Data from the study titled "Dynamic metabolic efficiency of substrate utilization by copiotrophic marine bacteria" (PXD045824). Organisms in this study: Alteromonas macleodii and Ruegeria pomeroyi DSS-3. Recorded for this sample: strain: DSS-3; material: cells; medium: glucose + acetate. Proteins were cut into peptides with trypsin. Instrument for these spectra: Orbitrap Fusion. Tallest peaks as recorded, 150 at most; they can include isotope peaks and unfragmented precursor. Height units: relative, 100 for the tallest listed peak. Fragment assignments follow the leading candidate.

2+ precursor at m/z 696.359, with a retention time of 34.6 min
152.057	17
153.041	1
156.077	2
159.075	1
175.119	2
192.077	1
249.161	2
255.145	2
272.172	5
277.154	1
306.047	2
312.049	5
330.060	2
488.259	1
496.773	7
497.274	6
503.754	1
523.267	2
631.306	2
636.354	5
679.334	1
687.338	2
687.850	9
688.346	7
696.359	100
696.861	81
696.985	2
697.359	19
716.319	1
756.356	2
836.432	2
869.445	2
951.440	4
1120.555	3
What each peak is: 175.119 is y1; 272.172 is y2; 523.267 is y4; 636.354 is y5; 836.432 is y7; 496.773 is y8^2; 756.356 is b7; 869.445 is b8; 503.754 is b9^2; 1120.555 is b10; 255.145 is y2-NH3; 488.259 is y8-NH3^2; 631.306 is y11-NH3^2; 687.850 is prec-NH3^2; 696.359 is prec^2; 497.274 is y8^2 13C; 688.346 is prec-NH3^2 13C; 696.861 is prec^2 13C; 697.359 is prec^2 13C2
Candidates, best first:
1) INGDRAEIHNPR, 0.99
Modified residues: none; Theoretical neutral mass: 1390.7066 Da; Matched intensity: 85%; Backbone bonds with an ion: 7 of 11; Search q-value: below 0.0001; Protein: Xylose ABC transporter, ATP-binding protein (xylG, Q5LV39); Location: 69-80; Taxon: Ruegeria pomeroyi; Measured neutral mass: 1390.703 Da; Stretches of unproven order: I1-D4, A6-E7